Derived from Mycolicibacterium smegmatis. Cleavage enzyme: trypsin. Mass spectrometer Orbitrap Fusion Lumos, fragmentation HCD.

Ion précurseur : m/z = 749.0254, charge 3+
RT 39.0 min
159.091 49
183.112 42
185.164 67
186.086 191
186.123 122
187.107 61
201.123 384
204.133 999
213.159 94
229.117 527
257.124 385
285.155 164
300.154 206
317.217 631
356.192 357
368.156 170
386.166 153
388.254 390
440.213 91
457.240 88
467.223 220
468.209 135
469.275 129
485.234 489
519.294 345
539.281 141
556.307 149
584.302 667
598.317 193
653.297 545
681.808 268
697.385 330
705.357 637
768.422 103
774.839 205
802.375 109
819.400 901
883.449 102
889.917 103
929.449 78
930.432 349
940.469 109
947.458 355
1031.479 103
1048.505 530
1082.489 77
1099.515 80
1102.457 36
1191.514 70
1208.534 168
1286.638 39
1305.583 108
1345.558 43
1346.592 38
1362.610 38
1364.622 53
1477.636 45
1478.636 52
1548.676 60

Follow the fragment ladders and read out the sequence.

The neutral mass of the precursor (m/z 749.0254, 3+) is 2244.054 Da.

y series, C-terminal end first, starting from the mass of water plus a proton (19.018):
y2 204.133: +185.115 = a gap, perhaps G + K
y3 317.217: +113.084 = L/I
y4 388.254: +71.037 = A
y5 519.294: +131.040 = M
y? 705.357: +186.063 = a gap, perhaps W, or A + D, or E + G
y? 819.400: +114.043 = N
y? 947.458: +128.058 = Q
y? 1048.505: +101.047 = T
y? 1208.534: +160.029 = C(+57.02)
y? 1305.583: +97.049 = P
y? 1362.610: +57.027 = G
y? 1477.636: +115.026 = D
y? 1548.676: +71.040 = A
MH+ minus the last y ion: 696.39 = a gap, left open

b ions: N-terminus first, starting mass one proton (1.007):
b2 229.117: +228.110 = a gap, perhaps D + L/I, or E + V, or M + P
b3 300.154: +71.037 = A
b5 485.234: +185.080 = a gap, perhaps A + N, or G + Q
b6 584.302: +99.068 = V
b7 697.385: +113.083 = L/I
b8 768.422: +71.037 = A
b9 883.449: +115.027 = D
b10 940.469: +57.020 = G

That gives [228.110 Da]A[185.080 Da]VLADGPC(cam)TQN[186.063 Da]MAL[185.115 Da]; these steps do not settle the rest. Mass does not tell L from I, so L stands for either.

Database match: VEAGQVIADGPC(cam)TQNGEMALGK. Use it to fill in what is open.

- VE: calculated 228.111, observed 228.110
- GQ: calculated 185.080, observed 185.080
- GE: calculated 186.064, observed 186.063
- GK: calculated 185.116, observed 185.115
Whole peptide: calculated 2244.051 Da, measured 2244.054.

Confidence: 0.99
Annotation: 204.133 is y2, 819.400 is y8, 584.302 is b6, 705.357 is y7, 317.217 is y3, 653.297 is y12^2, 1048.505 is y10, 229.117 is b2, 485.234 is b5, 388.254 is y4, 257.124 is int(AGQ), 201.123 is a2, 356.192 is int(AGQV), 947.458 is y9, 930.432 is y9-NH3, 519.294 is y5, 697.385 is b7, 681.808 is y13^2, 467.223 is b5-H2O, 300.154 is b3, 774.839 is y15^2, 186.086 is int(GQ), 1208.534 is y11, 285.155 is int(GQV), 386.166 is int(EAGQ), 556.307 is a6, 468.209 is b5-NH3, 186.123 is y2-H2O, 802.375 is y8-NH3, 940.469 is b10, 1305.583 is y12, 768.422 is b8, 1031.479 is y10-NH3, 883.449 is b9, 213.159 is int(VI), 457.240 is a5, 929.449 is y9-H2O, 1191.514 is y11-NH3, 185.164 is int(VI-CO), 187.107 is y2-NH3, 1548.676 is y15, 1478.636 is y14 iso1, 1477.636 is y14, 1362.610 is y13